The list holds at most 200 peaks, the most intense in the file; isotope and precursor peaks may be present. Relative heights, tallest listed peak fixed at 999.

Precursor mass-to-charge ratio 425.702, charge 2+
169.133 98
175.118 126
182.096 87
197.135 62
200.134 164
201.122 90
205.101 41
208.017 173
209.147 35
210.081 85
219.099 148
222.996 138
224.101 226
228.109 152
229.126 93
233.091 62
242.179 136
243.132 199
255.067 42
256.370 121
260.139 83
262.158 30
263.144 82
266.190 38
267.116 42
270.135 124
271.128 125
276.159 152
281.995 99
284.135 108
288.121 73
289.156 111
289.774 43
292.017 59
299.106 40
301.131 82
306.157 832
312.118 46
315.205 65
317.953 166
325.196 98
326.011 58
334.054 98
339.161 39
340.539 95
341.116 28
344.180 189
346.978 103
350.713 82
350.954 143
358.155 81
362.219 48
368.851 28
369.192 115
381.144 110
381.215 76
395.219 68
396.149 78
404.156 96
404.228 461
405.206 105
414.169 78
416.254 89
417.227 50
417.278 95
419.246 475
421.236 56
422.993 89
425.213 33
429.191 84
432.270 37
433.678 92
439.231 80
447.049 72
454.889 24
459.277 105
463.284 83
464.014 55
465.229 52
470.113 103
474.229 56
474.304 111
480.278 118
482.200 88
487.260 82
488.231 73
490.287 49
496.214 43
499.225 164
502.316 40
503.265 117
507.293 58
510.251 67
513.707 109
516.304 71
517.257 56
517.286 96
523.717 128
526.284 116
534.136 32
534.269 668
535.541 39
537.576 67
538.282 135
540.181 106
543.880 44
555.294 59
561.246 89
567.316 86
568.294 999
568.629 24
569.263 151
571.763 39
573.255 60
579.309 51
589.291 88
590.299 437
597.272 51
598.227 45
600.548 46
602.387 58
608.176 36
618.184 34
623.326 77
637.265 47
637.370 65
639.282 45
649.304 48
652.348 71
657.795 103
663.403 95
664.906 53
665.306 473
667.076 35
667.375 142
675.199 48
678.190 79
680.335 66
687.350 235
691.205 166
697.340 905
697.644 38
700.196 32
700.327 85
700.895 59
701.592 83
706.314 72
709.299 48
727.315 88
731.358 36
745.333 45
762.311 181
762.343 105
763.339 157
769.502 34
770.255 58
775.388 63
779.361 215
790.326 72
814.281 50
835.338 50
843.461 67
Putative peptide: ANMDLMR
How sure: strong, 90%
Mods: none; Formula: C33H59N11O11S2; Intensity explained: 16%; Backbone bonds with an ion: 6 of 6; Taxon: Rattus norvegicus; Residues the ladder does not order: none
Fragment ions: [(175.118, "y1"), (306.157, "y2"), (419.246, "y3"), (534.269, "y4"), (665.306, "y5"), (762.311, "y6-NH3"), (779.361, "y6")]

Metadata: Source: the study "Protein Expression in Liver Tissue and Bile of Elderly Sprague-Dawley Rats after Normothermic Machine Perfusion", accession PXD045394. The sample was prepared from Rattus norvegicus. Liver tissue homogenized and lyophilized; bile after 6 h perfusion; FASP digestion and desalting; nanoHPLC (UltiMate 3000) coupled to ESI-QTOF Impact II; ProteinScape label-free quantification, emPAI for bile. Sample conditions: strain: Sprague-Dawley; material: liver tissue. Digested with trypsin. Run on impact II.